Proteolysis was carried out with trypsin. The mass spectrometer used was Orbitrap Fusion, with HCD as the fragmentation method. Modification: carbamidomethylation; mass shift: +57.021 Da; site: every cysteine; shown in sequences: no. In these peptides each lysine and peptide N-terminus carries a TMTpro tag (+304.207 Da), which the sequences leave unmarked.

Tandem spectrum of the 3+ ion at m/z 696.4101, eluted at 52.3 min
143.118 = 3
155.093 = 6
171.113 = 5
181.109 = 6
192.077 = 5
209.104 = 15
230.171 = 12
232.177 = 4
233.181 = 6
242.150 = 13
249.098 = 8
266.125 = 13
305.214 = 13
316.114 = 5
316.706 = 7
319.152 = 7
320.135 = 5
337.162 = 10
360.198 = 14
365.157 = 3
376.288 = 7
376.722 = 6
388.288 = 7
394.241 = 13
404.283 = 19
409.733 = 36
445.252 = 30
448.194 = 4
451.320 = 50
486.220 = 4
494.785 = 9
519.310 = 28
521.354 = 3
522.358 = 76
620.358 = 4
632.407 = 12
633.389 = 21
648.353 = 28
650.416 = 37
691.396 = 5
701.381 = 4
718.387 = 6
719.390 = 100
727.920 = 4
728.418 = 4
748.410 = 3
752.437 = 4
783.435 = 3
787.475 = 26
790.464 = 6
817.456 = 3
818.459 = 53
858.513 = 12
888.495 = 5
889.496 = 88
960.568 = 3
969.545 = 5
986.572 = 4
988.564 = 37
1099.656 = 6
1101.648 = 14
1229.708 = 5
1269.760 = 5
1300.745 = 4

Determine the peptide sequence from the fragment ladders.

Precursor m/z 696.4101, charge 3+, neutral mass 2086.208 Da.

Take water plus a proton (19.018) as the start and read the y series from the C-terminus:
y1 451.320: +432.302 = K(+304.21)
y2 522.358: +71.038 = A
y3 650.416: +128.058 = Q
y4 787.475: +137.059 = H
y5 858.513: +71.038 = A
y6 986.572: +128.059 = Q
y7 1099.656: +113.084 = L/I
y9 1269.760: +170.104 = a gap that may be A + V, or G + L/I (this step gives no order)
Last y -> MH+ (whole peptide): 817.46 = an unread stretch

b series, read from the N-terminus, beginning at a proton (1.007):
b1 404.283: +403.276 = V with the terminal +304.21
b2 519.310: +115.027 = D
b3 648.353: +129.043 = E
b4 719.390: +71.037 = A
b5 818.459: +99.069 = V
b6 889.496: +71.037 = A
b7 988.564: +99.068 = V
b8 1101.648: +113.084 = L/I
b9 1229.708: +128.060 = Q
b10 1300.745: +71.037 = A

Record: peptide VDEAVAVLQAHQAK, matched; mass 2086.203 Da, calculated. Caveat: nothing in these steps tells L from I.

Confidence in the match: 99%
Peak annotations:
* 451.320 = y1+
* 522.358 = y2+
* 650.416 = y3+
* 787.475 = y4+
* 394.241 = y4++
* 858.513 = y5+
* 986.572 = y6+
* 1099.656 = y7+
* 1269.760 = y9+
* 404.283 = b1+
* 519.310 = b2+
* 648.353 = b3+
* 719.390 = b4+
* 818.459 = b5+
* 889.496 = b6+
* 988.564 = b7+
* 1101.648 = b8+
* 1229.708 = b9+
* 1300.745 = b10+
* 783.435 = b12++
* 632.407 = y3-H2O+
* 633.389 = y3-NH3+
* 969.545 = y6-NH3+
* 701.381 = b4-H2O+
* 376.288 = a1+
* 620.358 = a3+
* 691.396 = a4+
* 790.464 = a5+
* 960.568 = a7+
* 143.118 = internal-AV-CO
* 171.113 = internal-AV
* 181.109 = internal-AH-CO
* 209.104 = internal-AH
* 242.150 = internal-LQ
* 266.125 = internal-HQ
* 316.114 = internal-DEA
* 337.162 = internal-QAH
* 305.214 = intact tag